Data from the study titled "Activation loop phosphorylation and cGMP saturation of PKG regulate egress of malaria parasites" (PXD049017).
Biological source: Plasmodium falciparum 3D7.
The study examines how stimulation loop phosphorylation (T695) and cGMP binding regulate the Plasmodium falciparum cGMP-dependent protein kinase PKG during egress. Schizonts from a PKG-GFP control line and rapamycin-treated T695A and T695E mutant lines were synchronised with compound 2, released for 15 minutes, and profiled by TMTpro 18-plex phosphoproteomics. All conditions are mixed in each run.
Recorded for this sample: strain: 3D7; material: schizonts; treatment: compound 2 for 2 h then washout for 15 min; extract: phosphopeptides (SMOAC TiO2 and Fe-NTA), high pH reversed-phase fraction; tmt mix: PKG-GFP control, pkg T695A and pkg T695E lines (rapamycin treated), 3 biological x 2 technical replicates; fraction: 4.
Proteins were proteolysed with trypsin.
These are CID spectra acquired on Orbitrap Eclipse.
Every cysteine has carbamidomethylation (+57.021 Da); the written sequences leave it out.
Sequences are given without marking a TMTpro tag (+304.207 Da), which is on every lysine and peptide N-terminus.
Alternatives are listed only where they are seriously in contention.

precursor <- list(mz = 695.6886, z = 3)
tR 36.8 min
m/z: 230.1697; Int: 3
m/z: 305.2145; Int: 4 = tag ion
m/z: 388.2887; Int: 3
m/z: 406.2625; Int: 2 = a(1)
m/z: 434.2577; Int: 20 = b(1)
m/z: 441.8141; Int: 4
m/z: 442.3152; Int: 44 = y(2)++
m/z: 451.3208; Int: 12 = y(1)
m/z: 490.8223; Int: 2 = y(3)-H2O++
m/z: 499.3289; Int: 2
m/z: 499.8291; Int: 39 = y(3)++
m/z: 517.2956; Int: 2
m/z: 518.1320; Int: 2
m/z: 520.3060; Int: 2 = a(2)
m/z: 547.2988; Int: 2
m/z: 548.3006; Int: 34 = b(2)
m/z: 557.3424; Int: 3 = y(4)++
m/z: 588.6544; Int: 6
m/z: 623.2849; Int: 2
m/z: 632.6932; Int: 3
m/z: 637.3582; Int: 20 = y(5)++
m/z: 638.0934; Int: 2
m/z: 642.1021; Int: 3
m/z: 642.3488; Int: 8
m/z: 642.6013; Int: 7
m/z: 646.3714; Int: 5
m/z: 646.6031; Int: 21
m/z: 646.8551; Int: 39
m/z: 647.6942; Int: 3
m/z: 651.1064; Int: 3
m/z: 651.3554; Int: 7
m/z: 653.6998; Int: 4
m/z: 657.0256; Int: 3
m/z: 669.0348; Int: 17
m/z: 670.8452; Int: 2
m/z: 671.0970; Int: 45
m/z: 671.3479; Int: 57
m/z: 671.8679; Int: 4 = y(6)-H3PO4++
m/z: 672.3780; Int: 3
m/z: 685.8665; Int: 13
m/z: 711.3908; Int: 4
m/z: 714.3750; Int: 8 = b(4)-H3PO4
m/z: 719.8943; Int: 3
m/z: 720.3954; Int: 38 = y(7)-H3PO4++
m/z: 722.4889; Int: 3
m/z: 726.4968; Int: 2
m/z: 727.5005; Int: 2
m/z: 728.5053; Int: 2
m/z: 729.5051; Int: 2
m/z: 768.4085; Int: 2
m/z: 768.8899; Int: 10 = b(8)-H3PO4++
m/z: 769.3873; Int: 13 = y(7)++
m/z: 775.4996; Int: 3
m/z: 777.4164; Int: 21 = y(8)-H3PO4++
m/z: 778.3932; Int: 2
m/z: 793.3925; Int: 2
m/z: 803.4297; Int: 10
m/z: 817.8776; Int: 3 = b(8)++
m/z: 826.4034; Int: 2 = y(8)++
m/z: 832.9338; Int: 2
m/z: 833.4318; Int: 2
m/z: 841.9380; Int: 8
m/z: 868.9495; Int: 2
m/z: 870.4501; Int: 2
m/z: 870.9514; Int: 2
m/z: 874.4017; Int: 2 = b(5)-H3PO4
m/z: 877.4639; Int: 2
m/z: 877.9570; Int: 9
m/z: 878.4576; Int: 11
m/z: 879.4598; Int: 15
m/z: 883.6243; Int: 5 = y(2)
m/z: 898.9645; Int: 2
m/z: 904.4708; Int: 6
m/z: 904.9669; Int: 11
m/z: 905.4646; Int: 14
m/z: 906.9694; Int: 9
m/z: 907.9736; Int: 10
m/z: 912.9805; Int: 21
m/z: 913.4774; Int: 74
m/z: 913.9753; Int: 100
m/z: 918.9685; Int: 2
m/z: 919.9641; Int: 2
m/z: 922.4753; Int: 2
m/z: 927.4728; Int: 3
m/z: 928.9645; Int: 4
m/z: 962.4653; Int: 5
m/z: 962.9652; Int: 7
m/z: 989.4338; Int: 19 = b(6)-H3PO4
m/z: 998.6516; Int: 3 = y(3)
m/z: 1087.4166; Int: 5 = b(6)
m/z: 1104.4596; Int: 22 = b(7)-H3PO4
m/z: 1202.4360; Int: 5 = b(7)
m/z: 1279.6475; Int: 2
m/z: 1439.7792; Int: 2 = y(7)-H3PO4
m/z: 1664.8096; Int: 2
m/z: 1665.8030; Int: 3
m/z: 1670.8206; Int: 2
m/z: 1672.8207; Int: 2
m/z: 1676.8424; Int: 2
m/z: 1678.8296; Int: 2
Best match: ENPS[Phospho]CDDKK
Chance of being right: 99%
Modified residues: phosphorylation on S4
Elemental formula: C66[13C]21H145N16[15N]6O31PS
Theoretical neutral mass: 2084.0431 Da
Precursor mass error: +0.4 ppm
Matched intensity: 35%
Bond coverage: 7 of 8
From protein: Pseudouridylate synthase, putative (PF3D7_0914000, Q8I312)
Organism: Plasmodium falciparum
Precursor neutral mass: 2084.044 Da